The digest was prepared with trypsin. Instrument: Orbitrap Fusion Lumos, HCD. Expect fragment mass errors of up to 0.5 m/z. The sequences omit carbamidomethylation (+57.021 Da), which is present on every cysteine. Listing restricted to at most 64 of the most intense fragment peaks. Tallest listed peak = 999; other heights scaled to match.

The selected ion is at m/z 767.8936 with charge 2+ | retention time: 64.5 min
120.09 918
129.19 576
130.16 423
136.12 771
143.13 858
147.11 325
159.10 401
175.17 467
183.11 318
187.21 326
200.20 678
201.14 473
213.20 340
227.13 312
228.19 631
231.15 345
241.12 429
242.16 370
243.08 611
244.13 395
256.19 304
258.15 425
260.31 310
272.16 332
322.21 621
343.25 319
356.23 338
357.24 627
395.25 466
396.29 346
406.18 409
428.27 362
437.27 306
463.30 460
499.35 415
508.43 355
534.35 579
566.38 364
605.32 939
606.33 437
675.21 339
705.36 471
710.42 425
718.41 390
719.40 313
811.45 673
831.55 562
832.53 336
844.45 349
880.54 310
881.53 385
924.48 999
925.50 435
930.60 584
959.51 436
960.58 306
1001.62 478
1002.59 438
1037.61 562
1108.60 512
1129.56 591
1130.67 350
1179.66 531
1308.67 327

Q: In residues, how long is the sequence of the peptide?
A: 15 residues.

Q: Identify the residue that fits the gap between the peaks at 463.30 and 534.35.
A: A difference of 71.05 is observed; it matches alanine (A), residue mass 71.04.

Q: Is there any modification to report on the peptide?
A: Yes. Mods: acetylation on the N-terminus.

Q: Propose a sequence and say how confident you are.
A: (+42.01)-AEYQAVILAAGSGSR
Confidence in the match: 99%

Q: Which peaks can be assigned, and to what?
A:
y7 or b5	605.32
immonium Y	136.12
b2	243.08
y12 or b11	1129.56
y10	930.60
y6	534.35
y9	831.55
y11	1001.62
y1	175.17
y5	463.30
b3 or y4	406.18
y8	718.41
y9+i	832.53

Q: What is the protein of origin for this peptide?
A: Translation initiation factor eIF2B subunit gamma (A0A913XTH2), residues 2 to 16.

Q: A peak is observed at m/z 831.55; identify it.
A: The ion at m/z 831.55 is y9, corresponding to the last 9 residues (ILAAGSGSR), charge 1+.

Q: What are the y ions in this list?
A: y1, y5, y6, y8, y9, y10 and y11.

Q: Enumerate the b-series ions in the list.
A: b2.